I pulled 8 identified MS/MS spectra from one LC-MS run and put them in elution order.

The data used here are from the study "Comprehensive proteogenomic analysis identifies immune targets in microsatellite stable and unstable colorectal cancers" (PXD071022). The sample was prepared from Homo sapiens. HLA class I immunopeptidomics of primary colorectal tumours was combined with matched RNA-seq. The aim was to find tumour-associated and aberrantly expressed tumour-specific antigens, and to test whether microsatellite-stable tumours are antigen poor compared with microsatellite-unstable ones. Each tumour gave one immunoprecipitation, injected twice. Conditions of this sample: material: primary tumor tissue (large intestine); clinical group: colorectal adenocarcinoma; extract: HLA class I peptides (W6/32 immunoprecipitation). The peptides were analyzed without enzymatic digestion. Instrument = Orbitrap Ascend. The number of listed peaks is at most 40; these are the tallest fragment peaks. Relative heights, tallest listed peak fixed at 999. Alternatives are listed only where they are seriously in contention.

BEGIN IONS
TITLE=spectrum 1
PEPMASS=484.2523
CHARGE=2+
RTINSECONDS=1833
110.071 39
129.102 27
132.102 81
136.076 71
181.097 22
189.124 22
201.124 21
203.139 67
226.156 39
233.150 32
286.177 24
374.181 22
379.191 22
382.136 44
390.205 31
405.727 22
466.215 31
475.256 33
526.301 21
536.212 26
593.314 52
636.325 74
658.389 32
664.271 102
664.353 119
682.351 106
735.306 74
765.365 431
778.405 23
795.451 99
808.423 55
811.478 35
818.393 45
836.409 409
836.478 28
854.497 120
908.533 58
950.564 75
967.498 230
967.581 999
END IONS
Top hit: GDHRVAEAL - very strong
Marked peaks: {"765.365": "b7", "836.409": "b8", "967.498": "parent", "795.451": "y7", "132.102": "y1", "636.325": "b6", "203.139": "y2", "818.393": "b8-H2O", "110.071": "imm. H", "658.389": "y6", "466.215": "b4", "374.181": "b7-H2O(2+)"}
Apparently also in the isolation window: HEDPGQATL, 2+, precursor 484.23. Ions: y2 233.150, b3 382.136, b5 536.212, b6 664.271, b7 735.306

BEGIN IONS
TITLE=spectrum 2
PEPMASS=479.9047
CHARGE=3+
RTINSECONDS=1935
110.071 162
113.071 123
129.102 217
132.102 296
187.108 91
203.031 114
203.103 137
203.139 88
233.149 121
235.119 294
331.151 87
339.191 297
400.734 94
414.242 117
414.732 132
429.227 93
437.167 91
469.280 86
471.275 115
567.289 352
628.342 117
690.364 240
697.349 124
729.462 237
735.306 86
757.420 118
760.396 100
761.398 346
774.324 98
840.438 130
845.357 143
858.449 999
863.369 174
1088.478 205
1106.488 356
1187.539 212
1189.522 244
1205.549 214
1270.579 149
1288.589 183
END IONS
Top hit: HPNEEQQKDVTL - very strong
Marked peaks: {"1106.488": "b9", "132.102": "y1", "235.119": "b2", "1205.549": "b10", "1187.539": "b10-H2O", "1088.478": "b9-H2O", "1288.589": "b11-H2O", "863.369": "b7", "110.071": "imm. H", "845.357": "b7-H2O", "233.149": "y2", "331.151": "b3-H2O", "735.306": "b6"}

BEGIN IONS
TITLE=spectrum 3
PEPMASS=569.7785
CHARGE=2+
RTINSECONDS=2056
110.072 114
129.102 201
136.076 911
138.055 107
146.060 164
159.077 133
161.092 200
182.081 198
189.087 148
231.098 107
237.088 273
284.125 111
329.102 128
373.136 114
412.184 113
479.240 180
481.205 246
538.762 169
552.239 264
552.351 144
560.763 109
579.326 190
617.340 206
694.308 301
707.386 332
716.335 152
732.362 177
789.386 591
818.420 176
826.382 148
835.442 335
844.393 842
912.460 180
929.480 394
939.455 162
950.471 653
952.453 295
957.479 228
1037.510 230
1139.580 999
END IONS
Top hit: TSDQQRQLY - very strong
Marked peaks: {"136.076": "imm. Y", "844.393": "b7", "950.471": "y7", "929.480": "a8", "835.442": "y6", "707.386": "y5", "1037.510": "y8", "957.479": "b8", "161.092": "a2", "182.081": "y1", "579.326": "y4", "479.240": "b8(2+)", "818.420": "y6-NH3", "716.335": "b6", "189.087": "b2", "826.382": "b7-H2O"}

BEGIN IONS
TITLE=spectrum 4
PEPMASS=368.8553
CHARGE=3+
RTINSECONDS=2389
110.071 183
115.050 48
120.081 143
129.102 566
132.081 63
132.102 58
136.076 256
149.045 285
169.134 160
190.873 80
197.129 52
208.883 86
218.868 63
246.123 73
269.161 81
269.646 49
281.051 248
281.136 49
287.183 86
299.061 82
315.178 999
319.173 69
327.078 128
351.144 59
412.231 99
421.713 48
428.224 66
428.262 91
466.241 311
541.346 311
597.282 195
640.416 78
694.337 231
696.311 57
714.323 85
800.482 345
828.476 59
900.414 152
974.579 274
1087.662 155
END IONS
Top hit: VYKEAMNHL - strong
Marked peaks: {"136.076": "imm. Y", "110.071": "imm. H", "714.323": "y6", "269.161": "y2", "132.102": "y1", "696.311": "y6-H2O", "421.713": "y7(2+)"}

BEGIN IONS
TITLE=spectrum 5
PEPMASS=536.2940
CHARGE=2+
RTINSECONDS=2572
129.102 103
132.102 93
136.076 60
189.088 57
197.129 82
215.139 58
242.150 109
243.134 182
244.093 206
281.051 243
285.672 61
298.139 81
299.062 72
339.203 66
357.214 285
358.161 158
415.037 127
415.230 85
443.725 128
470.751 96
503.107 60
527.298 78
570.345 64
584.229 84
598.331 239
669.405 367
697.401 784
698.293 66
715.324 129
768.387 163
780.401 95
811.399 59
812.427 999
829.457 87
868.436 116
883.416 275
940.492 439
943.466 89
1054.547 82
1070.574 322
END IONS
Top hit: LERQAVDQI - very strong
Marked peaks: {"812.427": "b7", "697.401": "b6", "940.492": "b8", "669.405": "a6", "598.331": "b5", "244.093": "internal DQ", "243.134": "b2", "358.161": "y3-NH3", "242.150": "y2-H2O", "470.751": "b8(2+)", "132.102": "y1", "829.457": "y7", "415.230": "y7(2+)", "527.298": "b4", "215.139": "a2"}

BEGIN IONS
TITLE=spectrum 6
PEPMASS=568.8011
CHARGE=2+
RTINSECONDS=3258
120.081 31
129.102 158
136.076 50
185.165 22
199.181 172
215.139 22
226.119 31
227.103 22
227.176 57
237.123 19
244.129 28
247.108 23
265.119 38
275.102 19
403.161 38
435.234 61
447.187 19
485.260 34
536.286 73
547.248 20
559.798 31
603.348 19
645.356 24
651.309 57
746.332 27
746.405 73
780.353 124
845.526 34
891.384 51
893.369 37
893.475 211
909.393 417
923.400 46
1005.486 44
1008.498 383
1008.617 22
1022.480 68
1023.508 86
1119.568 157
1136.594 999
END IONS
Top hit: KDFTVREEL - very strong
Marked peaks: {"1136.594": "parent", "1008.498": "y8", "893.475": "y7", "746.405": "y6", "559.798": "parent-H2O(2+)", "120.081": "imm. F", "226.119": "b2-H2O", "244.129": "b2", "645.356": "y5", "227.103": "b2-NH3"}
Apparently also in the isolation window: LLEEDTPRY, 2+, precursor 568.29. Ions: b2 227.176, y3 435.234, b4 485.260, y4 536.286, y5 651.309, y6 780.353, y7 909.393, y8 1022.480

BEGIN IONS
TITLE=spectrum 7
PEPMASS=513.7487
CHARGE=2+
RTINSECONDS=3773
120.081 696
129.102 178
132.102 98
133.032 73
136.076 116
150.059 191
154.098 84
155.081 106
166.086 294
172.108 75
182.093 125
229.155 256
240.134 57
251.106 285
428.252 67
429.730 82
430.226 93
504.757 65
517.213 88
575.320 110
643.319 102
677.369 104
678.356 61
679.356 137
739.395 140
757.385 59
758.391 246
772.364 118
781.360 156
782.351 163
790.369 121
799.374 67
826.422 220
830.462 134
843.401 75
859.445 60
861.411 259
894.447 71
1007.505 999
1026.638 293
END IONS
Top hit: KEWTASSAF - strong
Marked peaks: {"120.081": "imm. F", "166.086": "y1", "861.411": "b8", "790.369": "b7", "772.364": "b7-H2O", "843.401": "b8-H2O", "240.134": "b2-H2O"}

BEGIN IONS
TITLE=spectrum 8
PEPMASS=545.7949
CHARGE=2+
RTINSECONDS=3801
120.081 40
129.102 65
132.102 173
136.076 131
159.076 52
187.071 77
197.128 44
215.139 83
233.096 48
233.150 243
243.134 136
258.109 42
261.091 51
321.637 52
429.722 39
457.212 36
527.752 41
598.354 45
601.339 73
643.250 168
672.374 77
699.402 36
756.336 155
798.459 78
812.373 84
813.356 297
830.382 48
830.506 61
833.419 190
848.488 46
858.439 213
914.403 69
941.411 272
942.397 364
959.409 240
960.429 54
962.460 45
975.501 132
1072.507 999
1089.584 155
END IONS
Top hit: MEKVLAGETL - very strong
Marked peaks: {"233.150": "y2", "858.439": "b8", "132.102": "y1", "215.139": "y2-H2O", "672.374": "b6", "601.339": "b5", "830.506": "y8", "261.091": "b2", "233.096": "a2", "258.109": "internal AGE", "429.722": "b8(2+)"}